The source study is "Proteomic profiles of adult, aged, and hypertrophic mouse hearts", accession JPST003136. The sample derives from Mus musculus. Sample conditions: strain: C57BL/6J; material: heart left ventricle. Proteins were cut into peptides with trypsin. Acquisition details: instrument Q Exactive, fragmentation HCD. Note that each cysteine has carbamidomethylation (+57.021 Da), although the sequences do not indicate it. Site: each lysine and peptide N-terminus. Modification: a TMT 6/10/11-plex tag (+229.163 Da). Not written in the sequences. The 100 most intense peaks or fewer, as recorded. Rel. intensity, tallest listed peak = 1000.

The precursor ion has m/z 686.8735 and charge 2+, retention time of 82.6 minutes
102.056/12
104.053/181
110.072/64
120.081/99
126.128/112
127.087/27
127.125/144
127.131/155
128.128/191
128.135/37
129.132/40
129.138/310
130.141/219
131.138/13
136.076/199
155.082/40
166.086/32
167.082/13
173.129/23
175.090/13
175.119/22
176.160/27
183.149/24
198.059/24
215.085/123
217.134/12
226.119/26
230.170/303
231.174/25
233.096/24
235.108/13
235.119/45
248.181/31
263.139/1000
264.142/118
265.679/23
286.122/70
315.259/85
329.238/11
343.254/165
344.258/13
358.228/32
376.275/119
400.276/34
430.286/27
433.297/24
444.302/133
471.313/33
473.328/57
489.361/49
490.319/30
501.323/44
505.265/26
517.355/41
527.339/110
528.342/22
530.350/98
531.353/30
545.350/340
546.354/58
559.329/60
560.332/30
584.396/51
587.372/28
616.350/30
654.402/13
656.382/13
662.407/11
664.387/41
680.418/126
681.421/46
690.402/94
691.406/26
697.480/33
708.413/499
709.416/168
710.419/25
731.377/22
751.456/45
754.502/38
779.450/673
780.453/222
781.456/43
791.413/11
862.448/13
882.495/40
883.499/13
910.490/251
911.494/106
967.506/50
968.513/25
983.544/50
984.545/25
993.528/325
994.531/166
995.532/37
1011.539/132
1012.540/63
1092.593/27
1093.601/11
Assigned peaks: y1 = 166.09, y2 = 263.14, b1 = 343.25, b2 = 444.30, b3 = 545.35, b4 = 708.41, b5 = 779.45, b6 = 910.49, b7 = 1011.54, b3-18 = 527.34, b4-18 = 690.40, b7-18 = 993.53, b8-18 = 1092.59, a1 = 315.26, a3 = 517.36, a4 = 680.42, a5 = 751.46, a6 = 882.50, a7 = 983.54, internal MT-18 = 215.09, internal MT = 233.10, internal YA = 235.11, immonium M = 104.05, immonium F = 120.08, immonium Y = 136.08, intact tag = 230.17, reporter = 126.13, reporter = 127.13, reporter = 127.13, reporter = 128.13, reporter = 128.14, reporter = 129.13, reporter = 129.14, reporter = 130.14, reporter = 131.14, intact tag M+1 = 231.17, y2 M+1 = 264.14, b1 M+1 = 344.26, b3-18 M+1 = 528.34, b3 M+1 = 546.35, a4 M+1 = 681.42, b4-18 M+1 = 691.41, b4 M+1 = 709.42, b4 M+2 = 710.42, b5 M+1 = 780.45, b5 M+2 = 781.46, a6 M+1 = 883.50, b6 M+1 = 911.49, a7 M+1 = 984.55, b7-18 M+1 = 994.53, b7-18 M+2 = 995.53, b7 M+1 = 1012.54, b8-18 M+1 = 1093.60
Matches:
1) LTTYAMTVPF 99%
Modified residues: only the fixed ones; Share of listed intensity explained: 83%; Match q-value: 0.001; Protein: Trifunctional enzyme subunit alpha, mitochondrial (Hadha, Q8BMS1); Organism: Mus musculus; Neutral mass: 1371.732 Da; Order taken from the database: none